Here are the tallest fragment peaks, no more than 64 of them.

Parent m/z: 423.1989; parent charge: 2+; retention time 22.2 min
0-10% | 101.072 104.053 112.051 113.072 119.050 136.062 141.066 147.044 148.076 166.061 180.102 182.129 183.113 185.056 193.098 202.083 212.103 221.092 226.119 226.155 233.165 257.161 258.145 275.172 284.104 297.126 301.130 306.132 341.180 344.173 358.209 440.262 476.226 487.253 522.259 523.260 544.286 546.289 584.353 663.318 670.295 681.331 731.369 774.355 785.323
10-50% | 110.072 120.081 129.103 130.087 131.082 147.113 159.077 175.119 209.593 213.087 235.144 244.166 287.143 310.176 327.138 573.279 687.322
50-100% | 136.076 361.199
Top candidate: ASNPDWR (99%)
Mods: none; Molecular formula: C36H52N12O12; Monoisotopic mass: 844.3828 Da; Precursor mass error: +0.6 ppm; Explained intensity: 33%; Bond coverage: 6 of 6; Observed mass: 844.383 Da; Residues whose order the peaks leave open: none
Fragment ions: 131.082: a2, 141.066: b2-18, 159.077: b2, 175.119: y1, 287.143: y4(2+), 344.173: y2-17, 361.199: y2, 476.226: y3, 573.279: y4, 670.295: y5-17, 687.322: y5, 774.355: y6

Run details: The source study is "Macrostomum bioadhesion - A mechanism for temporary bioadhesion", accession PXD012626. The material is from Macrostomum lignano. Recorded for this sample: strain: DV1; material: tail tissue; extract: deglycosylated. Digestion protease: trypsin. Run on Q Exactive, fragmented with HCD.